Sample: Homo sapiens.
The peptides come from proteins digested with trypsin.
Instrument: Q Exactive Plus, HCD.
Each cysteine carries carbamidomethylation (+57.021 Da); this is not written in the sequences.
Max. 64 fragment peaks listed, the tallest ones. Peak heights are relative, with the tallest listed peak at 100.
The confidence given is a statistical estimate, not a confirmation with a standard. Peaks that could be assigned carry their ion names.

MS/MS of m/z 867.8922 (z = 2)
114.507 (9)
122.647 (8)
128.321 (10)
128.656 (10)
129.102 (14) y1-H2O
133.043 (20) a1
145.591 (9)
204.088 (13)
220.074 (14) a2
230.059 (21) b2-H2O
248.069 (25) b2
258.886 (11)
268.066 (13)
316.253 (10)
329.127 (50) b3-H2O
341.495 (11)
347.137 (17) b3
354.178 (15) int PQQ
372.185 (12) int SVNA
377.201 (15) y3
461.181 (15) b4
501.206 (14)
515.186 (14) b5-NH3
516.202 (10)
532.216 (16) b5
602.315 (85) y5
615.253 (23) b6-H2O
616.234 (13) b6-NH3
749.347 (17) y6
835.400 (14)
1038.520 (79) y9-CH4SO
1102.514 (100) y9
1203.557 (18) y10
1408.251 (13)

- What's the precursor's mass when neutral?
  1733.770 Da, from (m/z − 1.00728) × 2.

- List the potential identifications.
  CSVNATPQQM(ox)PQTEK (secure)

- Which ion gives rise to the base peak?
  m/z 1102.514: y9, the last 9 residues (PQQMPQTEK), charge 1+.